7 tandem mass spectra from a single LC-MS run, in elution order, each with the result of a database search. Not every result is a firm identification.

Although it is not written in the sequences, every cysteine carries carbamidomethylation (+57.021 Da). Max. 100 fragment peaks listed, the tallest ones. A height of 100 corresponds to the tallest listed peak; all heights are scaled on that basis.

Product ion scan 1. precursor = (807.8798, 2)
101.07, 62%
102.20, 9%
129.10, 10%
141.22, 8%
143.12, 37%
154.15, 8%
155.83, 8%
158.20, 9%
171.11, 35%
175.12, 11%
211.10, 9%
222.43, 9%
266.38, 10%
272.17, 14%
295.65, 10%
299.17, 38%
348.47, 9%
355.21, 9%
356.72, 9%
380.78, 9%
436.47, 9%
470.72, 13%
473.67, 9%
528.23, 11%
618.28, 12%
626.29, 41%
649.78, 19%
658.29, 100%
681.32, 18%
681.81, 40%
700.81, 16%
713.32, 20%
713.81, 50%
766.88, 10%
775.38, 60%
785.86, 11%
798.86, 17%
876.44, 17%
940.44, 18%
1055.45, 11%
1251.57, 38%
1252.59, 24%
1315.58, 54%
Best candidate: AVQPYDHNGNVM[Oxidation]PR picked at isotope +1 (80%) or AVQPYDH[Oxidation]NGNVMPR picked at isotope +1 (5%) or other (15%)
Protein match: MOSC domain-containing protein (Mp_4g08920, A0AAF6B7X2)
Neutral mass: 1613.745 Da (M+1 peak)
What each peak is for the first candidate:
* 101.07 = Q immonium
* 143.12 = a2
* 171.11 = b2
* 175.12 = y1
* 272.17 = y2
* 299.17 = b3
* 355.21 = y3-CH4SO
* 470.72 = y8++
* 528.23 = y9++
* 626.29 = y11-CH4SO++
* 649.78 = y11-NH3++
* 658.29 = y11++
* 713.32 = y12-H2O++
* 713.81 = y12-NH3++
* 798.86 = precursor-NH3++
* 876.44 = y8-CH4SO
* 940.44 = y8
* 1315.58 = y11

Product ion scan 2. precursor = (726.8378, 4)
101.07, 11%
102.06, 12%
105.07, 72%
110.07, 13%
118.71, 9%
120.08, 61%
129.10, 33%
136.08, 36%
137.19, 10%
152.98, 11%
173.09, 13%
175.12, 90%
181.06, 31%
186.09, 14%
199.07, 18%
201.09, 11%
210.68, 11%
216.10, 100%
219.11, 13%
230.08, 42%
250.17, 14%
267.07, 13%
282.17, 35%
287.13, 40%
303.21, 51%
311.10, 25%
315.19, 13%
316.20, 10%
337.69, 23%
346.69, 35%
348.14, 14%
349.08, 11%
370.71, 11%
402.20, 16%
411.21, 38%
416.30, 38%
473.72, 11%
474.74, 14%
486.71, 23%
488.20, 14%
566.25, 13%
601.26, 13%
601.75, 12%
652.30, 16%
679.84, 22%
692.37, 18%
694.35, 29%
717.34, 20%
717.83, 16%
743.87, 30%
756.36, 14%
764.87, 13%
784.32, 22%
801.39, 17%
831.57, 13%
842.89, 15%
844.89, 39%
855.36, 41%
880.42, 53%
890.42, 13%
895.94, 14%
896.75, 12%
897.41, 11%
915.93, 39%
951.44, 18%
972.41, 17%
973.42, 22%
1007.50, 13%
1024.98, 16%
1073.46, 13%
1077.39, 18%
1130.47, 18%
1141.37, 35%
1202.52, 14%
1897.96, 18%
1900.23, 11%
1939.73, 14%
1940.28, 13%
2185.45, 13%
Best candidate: HSATNDSAAFAAASDQSCTSPPSRPTIR picked at isotope +1 (90%)
Mods: only the fixed ones
Neutral mass: 2903.322 Da (M+1 peak)
Order not shown by the fragments: H1-A8, S17-I27
What each peak is:
* 101.07 = Q immonium
* 110.07 = H immonium
* 120.08 = F immonium
* 175.12 = y1
* 287.13 = int(ATN)
* 348.14 = b7-H2O++
* 679.84 = y12++
* 743.87 = y13++
* 784.32 = b8
* 801.39 = y14++
* 844.89 = y15++
* 855.36 = b9
* 880.42 = y16++
* 915.93 = y17++
* 951.44 = y18++
* 1024.98 = y19++
* 1073.46 = b11

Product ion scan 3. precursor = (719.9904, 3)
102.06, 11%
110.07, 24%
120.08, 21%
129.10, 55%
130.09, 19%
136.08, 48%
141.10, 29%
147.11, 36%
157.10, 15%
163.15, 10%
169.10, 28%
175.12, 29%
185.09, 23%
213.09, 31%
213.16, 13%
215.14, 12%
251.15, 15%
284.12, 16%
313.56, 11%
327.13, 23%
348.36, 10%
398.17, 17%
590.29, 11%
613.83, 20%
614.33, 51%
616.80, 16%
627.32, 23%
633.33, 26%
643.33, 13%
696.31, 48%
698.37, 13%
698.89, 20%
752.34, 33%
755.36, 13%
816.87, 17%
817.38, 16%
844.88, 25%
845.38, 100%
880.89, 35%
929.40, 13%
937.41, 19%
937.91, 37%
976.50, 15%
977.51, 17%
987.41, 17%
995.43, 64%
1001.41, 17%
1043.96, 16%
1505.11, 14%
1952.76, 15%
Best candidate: APDNAGEYNSRP[Oxidation]QDTGFFR (65%) or other (35%)
Neutral mass: 2156.949 Da
What each peak is:
* 102.06 = E immonium
* 120.08 = F immonium
* 136.08 = Y immonium
* 141.10 = a2
* 169.10 = b2
* 175.12 = y1
* 185.09 = int(PD-CO)
* 213.09 = int(PD)
* 284.12 = b3
* 327.13 = int(PDN)
* 398.17 = b4
* 627.32 = y5
* 696.31 = y18+++
* 752.34 = y12++
* 816.87 = y13++
* 845.38 = y14++
* 880.89 = y15++
* 929.40 = y16-NH3++
* 937.91 = y16++
* 995.43 = y17++
* 1043.96 = y18++

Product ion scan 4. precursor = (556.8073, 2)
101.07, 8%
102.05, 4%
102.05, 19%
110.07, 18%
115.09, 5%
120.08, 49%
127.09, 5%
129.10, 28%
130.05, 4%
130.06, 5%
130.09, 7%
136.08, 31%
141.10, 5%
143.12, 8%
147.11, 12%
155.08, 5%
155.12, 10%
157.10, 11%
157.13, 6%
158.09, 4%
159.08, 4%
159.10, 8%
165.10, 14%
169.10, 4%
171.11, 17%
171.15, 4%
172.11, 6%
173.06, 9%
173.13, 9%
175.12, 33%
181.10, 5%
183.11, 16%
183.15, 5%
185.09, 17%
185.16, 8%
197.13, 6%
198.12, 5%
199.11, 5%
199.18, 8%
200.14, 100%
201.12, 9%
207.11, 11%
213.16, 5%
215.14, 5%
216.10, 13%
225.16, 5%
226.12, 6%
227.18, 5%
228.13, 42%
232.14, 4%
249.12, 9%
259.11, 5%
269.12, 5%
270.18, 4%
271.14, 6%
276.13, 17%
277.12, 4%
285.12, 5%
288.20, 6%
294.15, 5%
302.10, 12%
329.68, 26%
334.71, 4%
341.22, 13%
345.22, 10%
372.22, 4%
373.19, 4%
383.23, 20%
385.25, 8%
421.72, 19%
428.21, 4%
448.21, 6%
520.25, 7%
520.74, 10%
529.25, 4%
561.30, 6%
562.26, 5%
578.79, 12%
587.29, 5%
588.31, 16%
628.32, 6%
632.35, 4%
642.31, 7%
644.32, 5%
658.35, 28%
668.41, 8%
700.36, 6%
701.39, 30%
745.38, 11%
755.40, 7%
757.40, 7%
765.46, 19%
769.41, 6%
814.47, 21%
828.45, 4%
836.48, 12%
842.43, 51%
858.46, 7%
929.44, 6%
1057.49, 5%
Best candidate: LGVPSPLSEGR picked at isotope +1 (90%)
Mods: none
Protein match: non-specific serine/threonine protein kinase (Mp_3g04270, A0AAF6AXB7)
Neutral mass: 1111.600 Da (M+1 peak)
Order not shown by the fragments: L1-G2, S8-E9
What each peak is:
* 102.05 = E immonium
* 143.12 = a2
* 158.09 = y1-NH3
* 171.11 = b2
* 175.12 = y1
* 232.14 = y2
* 270.18 = b3
* 329.68 = y6++
* 373.19 = y7++
* 421.72 = y8++
* 448.21 = y4
* 561.30 = y5
* 658.35 = y6
* 745.38 = y7
* 842.43 = y8

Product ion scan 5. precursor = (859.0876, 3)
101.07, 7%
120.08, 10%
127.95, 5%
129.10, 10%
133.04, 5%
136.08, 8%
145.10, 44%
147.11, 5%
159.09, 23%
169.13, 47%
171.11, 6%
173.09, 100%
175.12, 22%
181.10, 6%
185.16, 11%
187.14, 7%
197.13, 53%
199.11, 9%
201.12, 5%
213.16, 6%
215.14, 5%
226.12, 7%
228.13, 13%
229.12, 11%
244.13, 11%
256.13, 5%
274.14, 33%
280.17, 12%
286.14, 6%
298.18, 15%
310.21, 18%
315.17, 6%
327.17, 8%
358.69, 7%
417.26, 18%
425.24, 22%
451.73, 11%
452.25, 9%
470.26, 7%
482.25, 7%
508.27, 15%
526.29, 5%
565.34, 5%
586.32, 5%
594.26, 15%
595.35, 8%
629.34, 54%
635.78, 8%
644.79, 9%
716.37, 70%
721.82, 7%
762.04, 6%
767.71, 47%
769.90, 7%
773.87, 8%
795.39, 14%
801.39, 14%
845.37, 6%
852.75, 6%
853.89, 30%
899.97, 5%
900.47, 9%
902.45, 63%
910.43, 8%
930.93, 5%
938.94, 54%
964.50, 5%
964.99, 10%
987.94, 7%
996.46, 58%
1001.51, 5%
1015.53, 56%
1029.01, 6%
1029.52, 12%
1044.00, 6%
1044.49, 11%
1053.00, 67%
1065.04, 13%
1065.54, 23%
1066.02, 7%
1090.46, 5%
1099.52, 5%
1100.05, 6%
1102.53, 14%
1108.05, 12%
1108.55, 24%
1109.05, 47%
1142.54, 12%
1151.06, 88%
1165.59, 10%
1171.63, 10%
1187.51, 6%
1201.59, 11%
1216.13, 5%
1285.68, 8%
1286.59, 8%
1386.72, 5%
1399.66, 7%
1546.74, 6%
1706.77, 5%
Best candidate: TATPVIDGICCTNGVLWSPDNKR picked at isotope +1 (99%)
Mods: only the fixed ones
Protein match: SMP-30/Gluconolactonase/LRE-like region domain-containing protein (AXG93_4034s1000, A0A176WNF5)
Neutral mass: 2574.241 Da (M+1 peak)
Order not shown by the fragments: T1-A2, G14-V15, P19-D20, N21-K22
What each peak is:
* 133.04 = C(cam) immonium
* 145.10 = a2
* 159.09 = W immonium
* 169.13 = int(PV-CO)
* 171.11 = int(GI)
* 173.09 = b2
* 175.12 = y1
* 181.10 = int(TP-H2O)
* 185.16 = int(VI-CO)
* 197.13 = int(PV)
* 199.11 = int(TP)
* 201.12 = int(ID-CO)
* 213.16 = int(VI)
* 229.12 = int(ID)
* 256.13 = b3-H2O
* 274.14 = b3
* 280.17 = int(TPV-H2O)
* 286.14 = int(IDG)
* 298.18 = int(TPV)
* 310.21 = int(PVI)
* 315.17 = y5++
* 358.69 = y6++
* 417.26 = y3
* 425.24 = int(PVID)
* 451.73 = y7++
* 452.25 = b5-H2O
* 470.26 = b5
* 508.27 = y8++
* 565.34 = b6-H2O
* 586.32 = y10++
* 595.35 = int(PVIDGI)
* 629.34 = y5
* 716.37 = y6
* 767.71 = y20+++
* 773.87 = y13++
* 801.39 = y21+++
* 845.37 = y14-NH3++
* 852.75 = precursor-H2O+++
* 853.89 = y14++
* 902.45 = y7
* 910.43 = y15++
* 938.94 = y16++
* 987.94 = y17-NH3++
* 996.46 = y17++
* 1015.53 = y8
* 1044.00 = y18-H2O++
* 1044.49 = y18-NH3++
* 1053.00 = y18++
* 1102.53 = y19++
* 1142.54 = y20-NH3++
* 1151.06 = y20++
* 1171.63 = y10
* 1201.59 = y21++
* 1285.68 = y11
* 1386.72 = y12
* 1546.74 = y13
* 1706.77 = y14

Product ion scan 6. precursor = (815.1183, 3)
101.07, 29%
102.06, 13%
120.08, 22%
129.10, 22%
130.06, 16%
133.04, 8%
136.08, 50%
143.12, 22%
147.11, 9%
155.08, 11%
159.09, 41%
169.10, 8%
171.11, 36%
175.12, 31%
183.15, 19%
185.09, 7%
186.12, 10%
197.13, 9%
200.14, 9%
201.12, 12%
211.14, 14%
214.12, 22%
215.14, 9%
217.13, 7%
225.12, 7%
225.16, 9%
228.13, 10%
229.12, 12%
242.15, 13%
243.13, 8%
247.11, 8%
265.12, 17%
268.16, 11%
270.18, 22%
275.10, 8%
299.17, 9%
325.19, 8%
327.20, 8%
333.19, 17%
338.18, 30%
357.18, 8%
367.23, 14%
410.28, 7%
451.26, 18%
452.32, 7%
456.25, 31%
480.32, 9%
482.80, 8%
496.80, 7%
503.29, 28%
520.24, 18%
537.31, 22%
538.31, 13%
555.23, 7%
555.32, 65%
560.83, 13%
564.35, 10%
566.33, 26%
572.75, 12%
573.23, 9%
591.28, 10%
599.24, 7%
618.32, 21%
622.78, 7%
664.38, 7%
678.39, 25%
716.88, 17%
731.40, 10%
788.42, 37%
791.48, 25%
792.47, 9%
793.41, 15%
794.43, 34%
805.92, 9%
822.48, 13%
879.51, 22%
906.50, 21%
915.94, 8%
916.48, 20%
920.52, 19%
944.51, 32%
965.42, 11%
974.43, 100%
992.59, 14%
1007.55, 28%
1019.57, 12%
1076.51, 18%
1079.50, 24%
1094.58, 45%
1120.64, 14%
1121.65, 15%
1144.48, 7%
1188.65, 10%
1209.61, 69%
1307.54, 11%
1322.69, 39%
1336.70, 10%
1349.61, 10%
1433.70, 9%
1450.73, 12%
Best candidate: VNNKVPGLGLQLDSSELNLLYR picked at isotope +1 (99%)
Mods: none
Neutral mass: 2442.333 Da (M+1 peak)
Order not shown by the fragments: V1-N2, N3-K4, P6-L8
What each peak is:
* 101.07 = Q immonium
* 102.06 = E immonium
* 136.08 = Y immonium
* 175.12 = y1
* 186.12 = a2
* 214.12 = b2
* 228.13 = int(GLG)
* 268.16 = int(PGL)
* 299.17 = int(GLQ)
* 325.19 = int(PGLG)
* 338.18 = y2
* 357.18 = int(QLD)
* 367.23 = int(VPGL)
* 451.26 = y3
* 456.25 = b4
* 496.80 = b10++
* 537.31 = b5-H2O
* 555.32 = b5
* 560.83 = b11++
* 564.35 = y4
* 566.33 = int(PGLGLQ)
* 678.39 = y5
* 716.88 = y12-H2O++
* 791.48 = y6
* 822.48 = b8
* 879.51 = b9
* 920.52 = y7
* 944.51 = y17++
* 992.59 = b10
* 1007.55 = y8
* 1094.58 = y9
* 1120.64 = b11
* 1121.65 = b11 isotope
* 1209.61 = y10
* 1322.69 = y11

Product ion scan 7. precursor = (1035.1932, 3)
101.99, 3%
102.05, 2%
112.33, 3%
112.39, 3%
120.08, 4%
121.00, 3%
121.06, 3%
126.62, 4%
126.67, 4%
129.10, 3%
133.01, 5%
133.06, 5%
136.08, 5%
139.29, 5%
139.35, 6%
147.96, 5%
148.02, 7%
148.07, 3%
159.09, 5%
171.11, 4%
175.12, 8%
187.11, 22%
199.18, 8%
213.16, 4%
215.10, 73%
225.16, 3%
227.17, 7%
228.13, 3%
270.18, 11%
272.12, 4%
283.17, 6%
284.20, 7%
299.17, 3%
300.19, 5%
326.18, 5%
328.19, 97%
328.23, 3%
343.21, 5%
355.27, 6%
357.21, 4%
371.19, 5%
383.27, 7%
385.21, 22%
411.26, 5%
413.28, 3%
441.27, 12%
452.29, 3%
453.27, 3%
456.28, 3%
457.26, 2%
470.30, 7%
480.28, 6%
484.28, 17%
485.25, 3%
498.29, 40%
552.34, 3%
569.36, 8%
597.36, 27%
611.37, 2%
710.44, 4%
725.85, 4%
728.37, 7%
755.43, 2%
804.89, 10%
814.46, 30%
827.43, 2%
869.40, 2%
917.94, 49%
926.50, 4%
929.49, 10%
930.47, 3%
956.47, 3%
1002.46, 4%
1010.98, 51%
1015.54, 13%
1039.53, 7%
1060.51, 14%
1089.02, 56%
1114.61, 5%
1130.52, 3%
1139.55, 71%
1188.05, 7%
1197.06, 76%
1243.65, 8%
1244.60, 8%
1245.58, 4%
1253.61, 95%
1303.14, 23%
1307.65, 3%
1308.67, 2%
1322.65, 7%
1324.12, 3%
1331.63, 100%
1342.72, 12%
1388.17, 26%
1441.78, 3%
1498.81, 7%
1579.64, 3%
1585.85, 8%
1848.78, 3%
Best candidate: DVIIGVLDTGVWPESASYRDDGFGPIPAR picked at isotope +1 (99%)
Mods: none
Protein match: Subtilisin-like protease SBT5.3 (AXG93_1409s1070, A0A176WHY1)
Neutral mass: 3102.558 Da (M+1 peak)
Order not shown by the fragments: D1-V2, S15-A16, S17-D20, G22-P25, P27-A28
What each peak is:
* 120.08 = F immonium
* 136.08 = Y immonium
* 159.09 = W immonium
* 171.11 = int(IG)
* 175.12 = y1
* 187.11 = a2
* 199.18 = int(II-CO)
* 213.16 = int(VI)
* 215.10 = b2
* 227.17 = int(II)
* 270.18 = int(IGV)
* 284.20 = int(IIG)
* 300.19 = a3
* 326.18 = y3-NH3
* 328.19 = b3
* 343.21 = y3
* 383.27 = int(VIIG)
* 385.21 = int(GVLD)
* 413.28 = a4
* 441.27 = b4
* 470.30 = a5
* 480.28 = b5-H2O
* 498.29 = b5
* 569.36 = a6
* 597.36 = b6
* 710.44 = b7
* 725.85 = y13++
* 804.89 = y15++
* 814.46 = y8
* 869.40 = y16++
* 917.94 = y17++
* 929.49 = y9
* 1002.46 = y18-NH3++
* 1010.98 = y18++
* 1060.51 = y19++
* 1089.02 = y20++
* 1139.55 = y21++
* 1188.05 = y22-H2O++
* 1197.06 = y22++
* 1244.60 = y23-H2O++
* 1253.61 = y23++
* 1303.14 = y24++
* 1322.65 = y25-H2O++
* 1324.12 = b25++
* 1331.63 = y25++
* 1388.17 = y26++

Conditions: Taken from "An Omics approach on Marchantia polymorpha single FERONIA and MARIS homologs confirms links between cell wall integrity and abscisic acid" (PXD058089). Species sampled: Marchantia polymorpha. Recorded for this sample: run type: fraction series; material: thallus with rhizoids; pooled conditions: Tak-1, Tak-2, Mpfer-1, Mpmri-1; extract: strong cation exchange fractionation; fraction: SCX fraction 8. The protein sample was treated with trypsin for digestion. Precursors were fragmented using HCD; instrument: Q Exactive Plus.